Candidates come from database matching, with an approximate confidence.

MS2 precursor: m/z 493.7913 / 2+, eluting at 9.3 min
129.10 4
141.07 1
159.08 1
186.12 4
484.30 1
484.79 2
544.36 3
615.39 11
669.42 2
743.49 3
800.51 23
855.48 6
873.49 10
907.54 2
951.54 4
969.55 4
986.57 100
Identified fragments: 986.57 = prec | 800.51 = y7 | 615.39 = y5 | 855.48 = b8 | 743.49 = y6 | 544.36 = y4 | 484.79 = prec-H2O++ | 159.08 = a2 | 484.30 = internal-KAQR
Rank 1: GEGKAQRKI (near certain)
Molecular formula: C41H75N15O13
Theoretical neutral mass: 985.5669 Da
Explained intensity: 83%
Backbone bonds with an ion: 5 of 8
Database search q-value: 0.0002
Taxon: Homo sapiens
Residues the ladder does not order: G1-E2, Q6-K8

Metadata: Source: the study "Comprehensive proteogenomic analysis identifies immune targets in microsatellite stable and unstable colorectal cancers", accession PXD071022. Sample origin: Homo sapiens. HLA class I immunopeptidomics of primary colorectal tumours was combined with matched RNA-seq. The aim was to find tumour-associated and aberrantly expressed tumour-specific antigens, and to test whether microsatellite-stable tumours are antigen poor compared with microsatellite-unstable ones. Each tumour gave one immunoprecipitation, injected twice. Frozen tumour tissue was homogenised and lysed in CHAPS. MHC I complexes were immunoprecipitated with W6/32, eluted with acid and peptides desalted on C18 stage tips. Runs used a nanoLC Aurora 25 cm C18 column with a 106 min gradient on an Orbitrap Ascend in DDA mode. The analysis was done without digesting the sample with a protease. MS instrument: Orbitrap Ascend.